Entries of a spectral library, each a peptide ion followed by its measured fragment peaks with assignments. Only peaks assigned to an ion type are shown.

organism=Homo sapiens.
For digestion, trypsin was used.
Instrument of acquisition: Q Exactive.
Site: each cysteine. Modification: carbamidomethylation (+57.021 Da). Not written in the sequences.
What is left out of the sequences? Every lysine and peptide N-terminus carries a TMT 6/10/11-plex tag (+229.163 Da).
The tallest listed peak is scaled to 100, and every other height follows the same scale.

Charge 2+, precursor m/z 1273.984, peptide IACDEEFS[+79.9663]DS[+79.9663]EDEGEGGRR
112.087 ... 7 "R-17 immonium"
120.080 ... 3 "F immonium"
157.108 ... 4 "y1-18"
158.092 ... 7 "y1-17"
175.119 ... 38 "y1"
230.170 ... 100 "tag ion"
315.258 ... 33 "a1"
331.218 ... 3 "y2"
343.253 ... 33 "b1"
386.295 ... 3 "a2"
414.290 ... 18 "b2"
428.235 ... 2 "y4-17"
445.263 ... 5 "y4"
546.326 ... 5 "a3"
574.320 ... 7 "b3"
631.326 ... 5 "y6"
689.346 ... 40 "b4"
742.358 ... 6 "y7-18"
760.366 ... 7 "y7"
790.390 ... 7 "a5"
818.391 ... 11 "b5"
919.439 ... 4 "a6"
947.430 ... 11 "b6"
1066.511 ... 2 "a7"
1073.459 ... 5 "y10-98"
1074.457 ... 5 "y10-98+i"
1094.493 ... 3 "b7"
1278.545 ... 6 "b9-98"
Reliability: very high

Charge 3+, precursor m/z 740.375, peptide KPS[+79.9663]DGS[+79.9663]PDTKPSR
112.087 ... 6 "R-17 immonium"
158.092 ... 5 "y1-17"
175.119 ... 19 "y1"
230.170 ... 100 "tag ion"
294.218 ... 5 "b1^2"
342.176 ... 5 "y3-17"
359.203 ... 11 "y3"
400.252 ... 3 "y5-18^2"
409.257 ... 18 "y5^2"
434.767 ... 12 "b4-98^2"
515.297 ... 11 "y7^2"
559.432 ... 11 "a1"
578.319 ... 13 "y9-98^2"
587.427 ... 33 "b1"
671.391 ... 3 "PDTK internal"
799.497 ... 3 "y5-18"
800.485 ... 3 "y5-17"
817.507 ... 12 "y5"
868.528 ... 9 "b4-98"
1029.579 ... 6 "y7"
1155.625 ... 6 "y9-98"
Reliability: very high

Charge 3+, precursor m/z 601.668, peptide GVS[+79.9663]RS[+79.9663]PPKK
230.170 ... 100 "tag ion"
259.196 ... 4 "a1"
287.191 ... 14 "b1"
306.194 ... 16 "b4-98^2"
358.264 ... 16 "a2"
376.275 ... 20 "y1"
386.259 ... 19 "b2"
389.694 ... 4 "b5-98^2"
415.796 ... 10 "y3^2"
455.281 ... 13 "b3-98"
464.322 ... 55 "y4^2"
498.833 ... 6 "y5-98^2"
611.383 ... 11 "b4-98"
733.531 ... 3 "y2"
830.582 ... 11 "y3"
927.637 ... 30 "y4"
Reliability: very high

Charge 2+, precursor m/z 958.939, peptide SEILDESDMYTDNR
136.075 ... 20 "Y immonium"
158.092 ... 11 "y1-17"
175.119 ... 34 "y1"
230.170 ... 100 "tag ion"
272.134 ... 28 "y2-17"
289.161 ... 81 "y2"
289.207 ... 9 "a1"
317.201 ... 18 "b1"
332.108 ... 5 "DES internal"
418.248 ... 24 "a2"
446.243 ... 53 "b2"
531.334 ... 13 "a3"
559.326 ... 31 "b3"
672.408 ... 17 "b4"
787.437 ... 35 "b5"
799.339 ... 24 "y6"
916.480 ... 9 "b6"
1001.397 ... 7 "y8"
1118.540 ... 29 "b8"
1130.440 ... 9 "y9"
1249.576 ... 5 "b9"
Reliability: very high